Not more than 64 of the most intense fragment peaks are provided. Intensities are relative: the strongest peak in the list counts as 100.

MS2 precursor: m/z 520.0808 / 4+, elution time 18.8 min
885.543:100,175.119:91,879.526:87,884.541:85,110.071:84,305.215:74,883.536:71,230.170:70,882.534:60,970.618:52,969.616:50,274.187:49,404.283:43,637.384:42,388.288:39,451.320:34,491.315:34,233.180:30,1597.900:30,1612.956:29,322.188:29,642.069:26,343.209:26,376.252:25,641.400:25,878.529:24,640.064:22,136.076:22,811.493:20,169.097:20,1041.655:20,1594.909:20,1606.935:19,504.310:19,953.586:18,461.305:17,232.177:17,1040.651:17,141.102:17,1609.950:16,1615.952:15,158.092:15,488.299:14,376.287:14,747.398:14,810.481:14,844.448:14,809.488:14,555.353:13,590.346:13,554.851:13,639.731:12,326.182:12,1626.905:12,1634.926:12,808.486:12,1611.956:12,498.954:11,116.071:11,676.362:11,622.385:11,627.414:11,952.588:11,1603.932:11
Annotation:
175.119: y1
305.215: intact tag
970.618: y6 13C
969.616: y6
343.209: y3
376.252: b1
1041.655: y7 13C
504.310: b2
1040.651: y7
158.092: y1-NH3
555.353: b5²⁺ 13C
554.851: b5²⁺
326.182: y3-NH3
952.588: y6-NH3
Top hit: (tmtpro)-AQTK(tmtpro)APPK(tmtpro)PAR (very likely, 90%)
Elemental formula: C75[13C]21H164N20[15N]6O23; Theoretical neutral mass: 2076.2989 Da; Bond coverage: 6 of 10; From protein: Nucleolar and coiled-body phosphoprotein 1 (NOLC1, Q14978)

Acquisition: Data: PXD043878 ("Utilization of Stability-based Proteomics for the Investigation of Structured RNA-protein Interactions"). Sample: Homo sapiens. Experimental condition: strain: LNCaP; material: nuclear lysate. The peptides result from digestion with trypsin. Instrument and fragmentation method: Orbitrap Exploris 480, HCD.